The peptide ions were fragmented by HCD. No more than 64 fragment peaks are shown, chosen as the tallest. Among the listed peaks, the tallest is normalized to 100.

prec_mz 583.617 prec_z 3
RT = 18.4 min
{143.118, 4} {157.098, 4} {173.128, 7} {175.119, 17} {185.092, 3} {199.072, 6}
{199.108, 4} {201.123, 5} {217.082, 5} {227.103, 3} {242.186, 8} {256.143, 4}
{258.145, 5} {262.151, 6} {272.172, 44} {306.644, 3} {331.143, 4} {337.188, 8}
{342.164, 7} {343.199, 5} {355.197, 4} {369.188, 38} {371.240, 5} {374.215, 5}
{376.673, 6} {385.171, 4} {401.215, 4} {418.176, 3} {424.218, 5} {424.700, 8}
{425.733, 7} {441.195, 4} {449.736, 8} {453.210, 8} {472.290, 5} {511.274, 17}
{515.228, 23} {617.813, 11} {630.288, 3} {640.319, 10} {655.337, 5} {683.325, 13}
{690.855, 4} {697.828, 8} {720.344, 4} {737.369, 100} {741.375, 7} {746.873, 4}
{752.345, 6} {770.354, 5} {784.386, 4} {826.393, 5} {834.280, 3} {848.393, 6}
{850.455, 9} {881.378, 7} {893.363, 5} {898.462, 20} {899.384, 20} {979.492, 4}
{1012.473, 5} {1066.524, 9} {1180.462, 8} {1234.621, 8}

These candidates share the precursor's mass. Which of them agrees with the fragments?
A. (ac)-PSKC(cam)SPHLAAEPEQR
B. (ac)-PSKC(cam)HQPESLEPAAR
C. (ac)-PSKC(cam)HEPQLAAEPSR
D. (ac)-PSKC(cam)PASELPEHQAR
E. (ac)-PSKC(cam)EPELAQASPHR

Pick D, (ac)-PSKC(cam)PASELPEHQAR.

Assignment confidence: 99%
Peak identities:
m/z 737.369: y(6)
m/z 369.188: y(6) 2+
m/z 515.228: b(4)
m/z 899.384: b(8)
m/z 511.274: y(4)
m/z 175.119: y(1)
m/z 683.325: b(6)
m/z 617.813: y(11) 2+
m/z 640.319: y(5)
m/z 1066.524: y(9)
m/z 850.455: y(7)
m/z 1234.621: y(11)
m/z 337.188: b(3)-H2O
m/z 697.828: y(12) 2+
m/z 881.378: b(8)-H2O
m/z 342.164: b(6) 2+
m/z 425.733: y(7) 2+
m/z 752.345: b(13) 2+
m/z 376.673: b(7)-H2O 2+
m/z 199.072: int(SE-H2O)
m/z 374.215: y(3)
m/z 1012.473: b(9)
m/z 217.082: int(SE)
m/z 770.354: b(7)
m/z 355.197: b(3)
m/z 385.171: int(PASE)
m/z 720.344: y(6)-NH3
m/z 256.143: y(4) 2+
m/z 441.195: b(8)-H2O 2+
m/z 979.492: y(8)
m/z 199.108: a(2)
m/z 306.644: b(5) 2+
m/z 227.103: b(2)